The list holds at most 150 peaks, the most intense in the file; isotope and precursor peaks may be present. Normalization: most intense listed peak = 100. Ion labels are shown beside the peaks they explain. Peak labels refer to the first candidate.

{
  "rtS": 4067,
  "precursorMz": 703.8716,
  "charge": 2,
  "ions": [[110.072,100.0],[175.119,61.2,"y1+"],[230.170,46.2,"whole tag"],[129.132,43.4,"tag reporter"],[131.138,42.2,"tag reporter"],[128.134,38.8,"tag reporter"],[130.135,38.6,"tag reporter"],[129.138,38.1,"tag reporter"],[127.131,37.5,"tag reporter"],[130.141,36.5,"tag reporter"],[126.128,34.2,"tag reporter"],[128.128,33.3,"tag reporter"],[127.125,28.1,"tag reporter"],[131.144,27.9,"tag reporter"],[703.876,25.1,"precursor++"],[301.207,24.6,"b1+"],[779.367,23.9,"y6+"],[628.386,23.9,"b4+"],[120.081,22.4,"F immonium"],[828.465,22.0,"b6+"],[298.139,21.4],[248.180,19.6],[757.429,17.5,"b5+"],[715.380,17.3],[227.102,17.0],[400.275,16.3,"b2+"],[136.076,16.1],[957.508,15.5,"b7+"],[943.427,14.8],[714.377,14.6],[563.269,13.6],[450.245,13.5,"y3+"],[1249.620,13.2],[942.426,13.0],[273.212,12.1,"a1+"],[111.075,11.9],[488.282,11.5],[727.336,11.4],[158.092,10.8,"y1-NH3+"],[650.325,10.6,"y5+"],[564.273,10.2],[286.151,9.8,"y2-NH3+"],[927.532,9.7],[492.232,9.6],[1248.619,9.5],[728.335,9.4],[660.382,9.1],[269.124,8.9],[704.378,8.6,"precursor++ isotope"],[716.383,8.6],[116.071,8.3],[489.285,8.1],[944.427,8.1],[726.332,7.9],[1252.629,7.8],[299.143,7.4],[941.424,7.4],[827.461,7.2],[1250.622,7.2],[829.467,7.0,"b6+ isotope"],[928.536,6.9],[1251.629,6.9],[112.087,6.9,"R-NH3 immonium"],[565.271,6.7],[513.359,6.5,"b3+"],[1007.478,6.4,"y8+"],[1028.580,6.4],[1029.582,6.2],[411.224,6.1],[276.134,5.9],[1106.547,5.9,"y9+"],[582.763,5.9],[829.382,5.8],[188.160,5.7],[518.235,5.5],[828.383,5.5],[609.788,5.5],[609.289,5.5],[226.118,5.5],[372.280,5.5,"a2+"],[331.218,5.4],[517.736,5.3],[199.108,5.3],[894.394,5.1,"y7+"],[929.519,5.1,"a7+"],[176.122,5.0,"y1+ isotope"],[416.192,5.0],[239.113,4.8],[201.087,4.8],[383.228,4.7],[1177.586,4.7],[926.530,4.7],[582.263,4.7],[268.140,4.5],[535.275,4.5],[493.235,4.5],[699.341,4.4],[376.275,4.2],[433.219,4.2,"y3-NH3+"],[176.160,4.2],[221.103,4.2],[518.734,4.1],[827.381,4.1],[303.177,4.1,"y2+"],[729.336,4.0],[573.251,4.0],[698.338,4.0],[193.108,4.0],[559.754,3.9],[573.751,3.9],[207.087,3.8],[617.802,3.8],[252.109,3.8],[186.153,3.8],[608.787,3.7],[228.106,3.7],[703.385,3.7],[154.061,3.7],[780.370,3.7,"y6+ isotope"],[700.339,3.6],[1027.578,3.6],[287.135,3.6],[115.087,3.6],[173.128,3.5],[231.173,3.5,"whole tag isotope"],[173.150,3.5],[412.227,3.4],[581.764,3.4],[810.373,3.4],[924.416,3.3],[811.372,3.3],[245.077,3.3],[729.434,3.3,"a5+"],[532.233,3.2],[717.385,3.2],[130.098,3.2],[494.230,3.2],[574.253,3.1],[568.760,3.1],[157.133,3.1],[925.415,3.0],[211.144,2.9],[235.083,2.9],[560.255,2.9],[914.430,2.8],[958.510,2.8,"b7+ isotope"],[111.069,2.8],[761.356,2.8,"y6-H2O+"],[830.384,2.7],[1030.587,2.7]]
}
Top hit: (tmt)-AVLDEAEFQR, probability 99%
Modifications: a TMT 6/10/11-plex tag on the N-terminus | Precursor error: -8.4 ppm | Explained intensity: 53% | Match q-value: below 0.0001 | Source protein: Myomesin 2 (MYOM2, F7AS17) | Protein positions: 1112-1121 | Order not fixed by the main ion series: none

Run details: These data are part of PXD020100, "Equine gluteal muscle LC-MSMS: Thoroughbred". The analysed material came from Equus caballus. Experimental condition: strain: Thoroughbred; material: gluteus medius muscle; mixed groups: 5 RER-susceptible and 5 control horses in one TMT11 multiplex. Proteins were cut into peptides with trypsin. Mass spectrometer used: Q Exactive HF.